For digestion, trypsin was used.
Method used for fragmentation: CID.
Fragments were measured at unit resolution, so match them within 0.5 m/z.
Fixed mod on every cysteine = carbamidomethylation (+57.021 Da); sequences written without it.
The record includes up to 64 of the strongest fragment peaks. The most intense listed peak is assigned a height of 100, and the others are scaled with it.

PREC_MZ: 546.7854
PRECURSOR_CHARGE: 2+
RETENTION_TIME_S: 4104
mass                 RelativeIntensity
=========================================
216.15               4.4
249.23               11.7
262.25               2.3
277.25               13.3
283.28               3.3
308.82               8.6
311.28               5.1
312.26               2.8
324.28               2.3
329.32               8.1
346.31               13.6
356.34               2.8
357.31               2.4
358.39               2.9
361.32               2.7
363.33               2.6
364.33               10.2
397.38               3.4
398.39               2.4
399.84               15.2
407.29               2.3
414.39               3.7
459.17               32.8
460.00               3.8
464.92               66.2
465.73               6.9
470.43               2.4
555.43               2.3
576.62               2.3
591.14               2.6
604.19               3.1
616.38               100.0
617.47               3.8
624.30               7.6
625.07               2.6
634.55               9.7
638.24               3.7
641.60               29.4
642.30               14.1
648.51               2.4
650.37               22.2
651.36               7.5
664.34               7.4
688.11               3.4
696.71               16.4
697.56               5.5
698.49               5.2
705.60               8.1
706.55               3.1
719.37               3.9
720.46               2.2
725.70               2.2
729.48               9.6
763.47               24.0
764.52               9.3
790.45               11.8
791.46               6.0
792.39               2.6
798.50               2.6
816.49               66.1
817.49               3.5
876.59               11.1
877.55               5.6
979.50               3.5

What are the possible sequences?
#1 IYSLPENTR, probability 95%

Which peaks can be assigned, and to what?
616.38 -> y5, 308.82 -> y5^2, 729.48 -> y6 +L, 816.49 -> y7 +S, 979.50 -> y8 +Y, 277.25 -> b2 +IY, 364.33 -> b3 +S, 817.49 -> b7, 798.50 -> y7-H2O, 399.84 -> y7-H2O^2, 346.31 -> b3-H2O, 249.23 -> a2, 617.47 -> y5 iso1

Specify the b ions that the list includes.
b2, b3 and b7.

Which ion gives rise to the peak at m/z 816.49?
The signal at m/z 816.49 corresponds to y7, namely the last 7 residues (SLPENTR), charge 1+.

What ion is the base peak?
The peak at m/z 616.38 comes from y5, that is, the last 5 residues (PENTR), charge 1+.